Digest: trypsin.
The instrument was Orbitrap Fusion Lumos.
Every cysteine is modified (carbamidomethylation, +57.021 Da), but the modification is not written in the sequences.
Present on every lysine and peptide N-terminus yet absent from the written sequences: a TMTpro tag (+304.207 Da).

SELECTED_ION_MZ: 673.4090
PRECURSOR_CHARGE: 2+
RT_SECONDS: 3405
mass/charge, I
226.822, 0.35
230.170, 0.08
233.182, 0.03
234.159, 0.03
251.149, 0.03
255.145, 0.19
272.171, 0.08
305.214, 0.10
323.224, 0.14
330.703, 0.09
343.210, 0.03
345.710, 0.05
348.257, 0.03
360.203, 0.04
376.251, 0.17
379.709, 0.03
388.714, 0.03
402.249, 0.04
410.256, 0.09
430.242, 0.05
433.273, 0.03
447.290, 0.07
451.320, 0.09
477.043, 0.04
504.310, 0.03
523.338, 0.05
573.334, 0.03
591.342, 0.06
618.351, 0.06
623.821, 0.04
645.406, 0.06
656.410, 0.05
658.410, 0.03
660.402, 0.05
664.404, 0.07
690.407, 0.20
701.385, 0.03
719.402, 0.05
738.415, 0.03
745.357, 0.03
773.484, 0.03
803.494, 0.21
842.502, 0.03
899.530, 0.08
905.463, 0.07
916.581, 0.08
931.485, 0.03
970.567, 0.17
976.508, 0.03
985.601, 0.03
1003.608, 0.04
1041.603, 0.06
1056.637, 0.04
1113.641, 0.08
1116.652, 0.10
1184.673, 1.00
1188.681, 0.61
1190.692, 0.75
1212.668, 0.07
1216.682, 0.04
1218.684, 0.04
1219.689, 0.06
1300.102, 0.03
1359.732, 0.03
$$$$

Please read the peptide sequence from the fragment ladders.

The precursor appears at m/z 673.4090 with charge 2+; its neutral mass is 1344.803 Da.

The y-ion series, read from the C-terminus, with a start of 19.018 (water plus a proton):
y2 272.171: +253.153 = a gap that may be P + R (this step gives no order)
y3 343.210: +71.039 = A
y4 430.242: +87.032 = S
y6 656.410: +226.168 = possibly L/I + L/I
y 842.502: +186.092 = a gap that may be W, or S + V (this step gives no order)
y 899.530: +57.028 = G
y 970.567: +71.037 = A
Final y -> MH+: 375.24 = A with the terminal +304.21

For the b series, read from the N-terminus and start from a proton (1.007):
b1 376.251: +375.244 = A with the terminal +304.21
b2 447.290: +71.039 = A
b3 504.310: +57.020 = G
b4 591.342: +87.032 = S
b5 690.407: +99.065 = V
b6 803.494: +113.087 = L/I
b7 916.581: +113.087 = L/I
b8 1003.608: +87.027 = S
From: last b ion; to: whole peptide (MH+ - H2O); difference: 324.19 = a gap of unknown composition

From these steps alone: AAGSVLLSA(253.153 Da). Leu and Ile weigh the same, so both are written L.

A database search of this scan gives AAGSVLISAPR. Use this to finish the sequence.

253.153: PR, 253.154 by calculation
The peptide's calculated mass is 1344.805 Da.

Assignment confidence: 99%
Identified fragments: 255.15 y2-NH3; 272.17 y2; 305.21 tag ion; 343.21 y3; 348.26 a1; 376.25 b1; 430.24 y4; 447.29 b2; 504.31 b3; 573.33 b4-H2O; 591.34 b4; 656.41 y6; 664.40 prec-H2O(2+); 690.41 b5; 803.49 b6; 842.50 y8; 899.53 y9; 916.58 b7; 970.57 y10; 985.60 b8-H2O; 1003.61 b8; 1056.64 b9-H2O